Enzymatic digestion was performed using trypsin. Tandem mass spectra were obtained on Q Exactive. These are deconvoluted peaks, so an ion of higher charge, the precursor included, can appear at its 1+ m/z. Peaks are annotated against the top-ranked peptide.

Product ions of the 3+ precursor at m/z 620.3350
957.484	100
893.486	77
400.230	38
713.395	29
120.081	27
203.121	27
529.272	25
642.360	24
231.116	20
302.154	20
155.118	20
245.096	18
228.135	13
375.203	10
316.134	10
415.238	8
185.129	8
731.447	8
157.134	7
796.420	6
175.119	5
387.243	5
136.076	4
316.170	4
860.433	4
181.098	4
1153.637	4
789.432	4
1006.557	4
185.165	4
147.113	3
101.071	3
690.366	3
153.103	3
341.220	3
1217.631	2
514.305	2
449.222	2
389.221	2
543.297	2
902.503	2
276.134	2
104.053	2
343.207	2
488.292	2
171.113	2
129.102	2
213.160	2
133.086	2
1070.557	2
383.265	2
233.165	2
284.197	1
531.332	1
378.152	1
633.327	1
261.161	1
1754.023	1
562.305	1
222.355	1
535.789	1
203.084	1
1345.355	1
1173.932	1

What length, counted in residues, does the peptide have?
Its length is 17 residues.

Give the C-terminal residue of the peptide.
R, that is, arginine.

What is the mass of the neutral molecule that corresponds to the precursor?
1857.983 Da = 3 × (m/z − 1.00728).

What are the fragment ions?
{"175.119": "y1", "343.207": "y3", "400.230": "y4", "529.272": "y5", "713.395": "y7", "860.433": "y8", "957.484": "y9", "1070.557": "y10", "535.789": "y10(2+)", "231.116": "b2", "302.154": "b3", "415.238": "b4", "514.305": "b5", "642.360": "b6", "789.432": "b7", "902.503": "b8", "1217.631": "b11", "893.486": "y9-CH4SO", "1153.637": "y11-CH4SO", "203.121": "a2", "387.243": "a4", "157.134": "internal-AI-CO", "185.129": "internal-AI", "185.165": "internal-IV-CO", "203.084": "internal-MA", "213.160": "internal-IV", "228.135": "internal-VQ", "233.165": "internal-FL-CO", "245.096": "internal-PM[Oxidation]", "261.161": "internal-FL", "276.134": "internal-QF", "284.197": "internal-AIV", "316.134": "internal-PM[Oxidation]A", "316.170": "internal-MAI", "341.220": "internal-IVQ", "375.203": "internal-VQF", "389.221": "internal-QFL", "101.071": "imm. Q", "104.053": "imm. M", "120.081": "imm. F"}

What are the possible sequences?
VMAIVQFLPM[Oxidation]ALEGPAR
Certainty: near certain

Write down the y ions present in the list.
y1, y3, y4, y5, y7, y8, y9 and y10.